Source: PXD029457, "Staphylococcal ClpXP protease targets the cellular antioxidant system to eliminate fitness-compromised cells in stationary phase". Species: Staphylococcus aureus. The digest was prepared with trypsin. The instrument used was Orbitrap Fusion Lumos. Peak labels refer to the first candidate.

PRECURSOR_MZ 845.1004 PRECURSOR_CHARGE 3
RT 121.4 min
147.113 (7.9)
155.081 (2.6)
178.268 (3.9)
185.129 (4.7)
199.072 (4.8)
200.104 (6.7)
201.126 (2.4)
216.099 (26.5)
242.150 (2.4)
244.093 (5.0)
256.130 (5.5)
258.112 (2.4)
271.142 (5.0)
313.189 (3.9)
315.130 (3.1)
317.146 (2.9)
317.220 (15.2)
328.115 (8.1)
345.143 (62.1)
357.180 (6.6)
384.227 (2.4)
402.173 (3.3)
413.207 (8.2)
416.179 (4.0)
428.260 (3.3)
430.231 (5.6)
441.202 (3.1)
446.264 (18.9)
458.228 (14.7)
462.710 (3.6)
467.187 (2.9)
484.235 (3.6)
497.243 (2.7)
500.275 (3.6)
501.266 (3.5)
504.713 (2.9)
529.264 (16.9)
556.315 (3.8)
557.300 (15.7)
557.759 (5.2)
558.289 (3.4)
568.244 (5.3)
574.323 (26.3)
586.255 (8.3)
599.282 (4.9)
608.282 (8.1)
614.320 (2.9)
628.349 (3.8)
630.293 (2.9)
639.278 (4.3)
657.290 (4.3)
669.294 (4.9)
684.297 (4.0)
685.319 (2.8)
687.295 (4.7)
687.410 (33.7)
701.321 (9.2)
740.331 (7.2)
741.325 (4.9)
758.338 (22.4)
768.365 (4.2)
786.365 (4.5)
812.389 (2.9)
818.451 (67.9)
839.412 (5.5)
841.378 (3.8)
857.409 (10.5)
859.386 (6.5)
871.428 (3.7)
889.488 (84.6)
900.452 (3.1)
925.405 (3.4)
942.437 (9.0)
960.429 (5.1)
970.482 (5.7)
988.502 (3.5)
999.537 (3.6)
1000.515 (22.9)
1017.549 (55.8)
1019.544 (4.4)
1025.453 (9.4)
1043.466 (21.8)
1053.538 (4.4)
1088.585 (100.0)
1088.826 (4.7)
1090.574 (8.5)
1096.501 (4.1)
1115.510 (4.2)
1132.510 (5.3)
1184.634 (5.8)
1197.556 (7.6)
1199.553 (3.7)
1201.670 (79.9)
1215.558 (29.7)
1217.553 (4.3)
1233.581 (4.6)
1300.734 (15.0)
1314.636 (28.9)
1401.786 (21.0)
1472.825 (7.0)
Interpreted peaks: 147.11 is y1 +K | 317.22 is y3 +GL | 446.26 is y4 +E | 574.32 is y5 +Q | 687.41 is y6 +I | 818.45 is y7 +M | 889.49 is y8 +A | 1017.55 is y9 +Q | 1088.59 is y10 +A | 1201.67 is y11 +L | 1300.73 is y12 +V | 1401.79 is y13 +T | 1472.83 is y14 +A | 216.10 is b2 +TN | 345.14 is b3 +E | 458.23 is b4 +I | 529.26 is b5 +A | 701.32 is b7 +GD | 758.34 is b8 +G | 859.39 is b9 +T | 960.43 is b10 +T | 1132.51 is b12 +TA | 556.32 is y5-H2O | 557.30 is y5-NH3 | 999.54 is y9-H2O | 1000.52 is y9-NH3 | 500.28 is y9-H2O²⁺ | 1184.63 is y11-NH3 | 199.07 is b2-NH3 | 328.12 is b3-NH3 | 441.20 is b4-NH3 | 740.33 is b8-H2O | 841.38 is b9-H2O | 1043.47 is b11-H2O | 1215.56 is b13-H2O | 1314.64 is b14-H2O | 317.15 is a3 | 430.23 is a4 | 185.13 is internal IA | 200.10 is internal AQ | 201.13 is internal TV | 242.15 is internal IQ | 244.09 is internal NE | 258.11 is internal QE | 271.14 is internal AQA | 313.19 is internal LAQ | 315.13 is internal QEG | 357.18 is internal NEI | 384.23 is internal LAQA
Assignment: TNEIAGDGTTTATVLAQAMIQEGLK, very strong, 99%
Modifications: none; Precursor error: +2.1 ppm; Share of listed intensity explained: 79%; Neutral mass: 2532.279 Da